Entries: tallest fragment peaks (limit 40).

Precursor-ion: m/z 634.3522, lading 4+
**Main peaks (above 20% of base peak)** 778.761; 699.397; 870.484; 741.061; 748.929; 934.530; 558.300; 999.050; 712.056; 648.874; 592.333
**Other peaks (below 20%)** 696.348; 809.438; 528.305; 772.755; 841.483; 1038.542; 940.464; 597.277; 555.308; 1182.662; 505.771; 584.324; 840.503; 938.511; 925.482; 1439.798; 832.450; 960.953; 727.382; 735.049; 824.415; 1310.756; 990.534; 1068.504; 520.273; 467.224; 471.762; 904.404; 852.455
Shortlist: {"SLLSHEKGWVTLQLIRDPTNAR": "99%"}
Modifications: none; Molecular formula: C112H184N34O33; Precursor error: +1.3 ppm; Bond coverage: 14 of 21; Precursor neutral mass: 2533.380 Da; Residues the ladder does not order: S1-L2, I15-D17, P18-R22
Annotation: internal LSHE at 467.22, y(8)^2 at 471.76, y(9)^2 at 528.31, y(5) at 558.30, y(20)^4 at 584.32, y(10)^2 at 592.33, y(11)^2 at 648.87, y(12)^2 at 699.40, y(18)^3 at 712.06, y(19)^3 at 741.06, y(13)^2 at 748.93, y(20)^3 at 778.76, b(8) at 852.46, y(15)^2 at 870.48, y(8)-17 at 925.48, y(16)^2 at 934.53, y(17)-17^2 at 990.53, y(17)^2 at 999.05, b(9) at 1038.54

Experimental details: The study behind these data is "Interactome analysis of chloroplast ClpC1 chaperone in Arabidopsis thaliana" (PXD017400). Sampled organism(s): Arabidopsis thaliana. Conditions of this sample: material: rosette leaf, StrepTactin affinity eluate. Digestion enzyme: trypsin. Mass spectrometer: Q Exactive.